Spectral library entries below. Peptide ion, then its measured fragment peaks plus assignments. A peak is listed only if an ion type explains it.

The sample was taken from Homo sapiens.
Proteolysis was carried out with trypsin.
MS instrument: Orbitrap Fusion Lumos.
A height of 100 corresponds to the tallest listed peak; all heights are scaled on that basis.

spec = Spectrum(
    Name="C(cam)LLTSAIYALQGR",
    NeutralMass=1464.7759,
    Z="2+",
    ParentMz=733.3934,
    x=[133.043, 136.075, 175.118, 215.139, 227.174, 232.139, 242.149, 246.127, 274.122, 360.197, 387.206, 473.284, 488.248, 544.317, 628.310, 707.382, 803.444, 820.465, 891.500, 978.531, 1061.566, 1079.579, 1192.661],
    abundance=[6, 28, 11, 4, 3, 6, 4, 100, 64, 5, 32, 6, 9, 12, 7, 46, 6, 36, 31, 51, 3, 94, 65],
    ann=["a1+", "immonium Y", "y1+", "internal LT", "internal LL", "y2+", "internal LQ", "a2+", "b2+", "y3+", "b3+", "y4+", "b4+", "y5+", "b6-H2O+", "y6+", "y7-NH3+", "y7+", "y8+", "y9+", "y10-H2O+", "y10+", "y11+"]
)
Conf.: very strong

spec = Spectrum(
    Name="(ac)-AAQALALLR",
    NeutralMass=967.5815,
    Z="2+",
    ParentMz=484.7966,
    x=[101.070, 175.119, 185.091, 200.102, 288.202, 313.149, 384.188, 401.285, 472.324, 585.407, 656.445, 767.477, 784.508],
    abundance=[6, 13, 25, 33, 9, 20, 33, 14, 57, 56, 100, 15, 18],
    ann=["immonium Q", "y1+", "b2+", "internal AQ", "y2+", "b3+", "b4+", "y3+", "y4+", "y5+", "y6+", "y7-NH3+", "y7+"]
)
Conf.: very strong